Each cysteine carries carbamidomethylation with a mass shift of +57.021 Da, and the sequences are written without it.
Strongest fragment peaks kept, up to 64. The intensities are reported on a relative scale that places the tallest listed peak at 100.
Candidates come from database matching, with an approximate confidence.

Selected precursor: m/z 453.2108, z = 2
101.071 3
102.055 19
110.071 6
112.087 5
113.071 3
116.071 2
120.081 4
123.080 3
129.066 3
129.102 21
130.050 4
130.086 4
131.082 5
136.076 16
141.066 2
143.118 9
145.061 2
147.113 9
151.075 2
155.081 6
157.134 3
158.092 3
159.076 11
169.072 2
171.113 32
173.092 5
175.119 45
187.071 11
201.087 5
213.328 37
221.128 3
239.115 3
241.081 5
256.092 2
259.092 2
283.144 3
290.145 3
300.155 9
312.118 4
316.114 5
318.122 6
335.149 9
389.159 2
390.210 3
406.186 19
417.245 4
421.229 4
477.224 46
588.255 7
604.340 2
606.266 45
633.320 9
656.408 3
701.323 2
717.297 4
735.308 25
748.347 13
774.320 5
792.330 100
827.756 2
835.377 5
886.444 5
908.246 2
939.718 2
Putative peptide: LGEEAACR - firm, 99%
PTMs: only the fixed ones
Calculated monoisotopic mass: 904.4073 Da
Mass error: -0.2 ppm
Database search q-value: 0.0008
Protein: Testis-specific Y-encoded-like protein 5 (TSPYL5, Q86VY4)
Location: 73-80
Organism: Homo sapiens
Order not shown by the fragments: none
Explained peaks:
- y1, 175.119
- y2, 335.149
- y3, 406.186
- y4, 477.224
- y4++, 239.115
- y5, 606.266
- y6, 735.308
- y7, 792.330
- b2, 171.113
- b3, 300.155
- y1-NH3, 158.092
- y2-NH3, 318.122
- y3-NH3, 389.159
- y5-H2O, 588.255
- y6-H2O, 717.297
- y7-H2O, 774.320
- a2, 143.118
- internal-GE-CO, 159.076
- internal-EA-CO, 173.092
- internal-GE, 187.071
- internal-EA, 201.087
- internal-EE-H2O, 241.081
- internal-EE, 259.092
- internal-GEE, 316.114
- imm E, 102.055
- imm R-NH3, 112.087

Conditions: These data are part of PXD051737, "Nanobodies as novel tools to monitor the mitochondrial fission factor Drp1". Source organism: Homo sapiens. Sample details: strain: U2OS; material: cell lysate pull-down (bound fraction); extract: nanotrap immunoprecipitation. enzyme=trypsin. Instrument for these spectra: Q Exactive HF. Peaks come from MaxQuant's processed lists, in which most multiply charged fragments are given as 1+.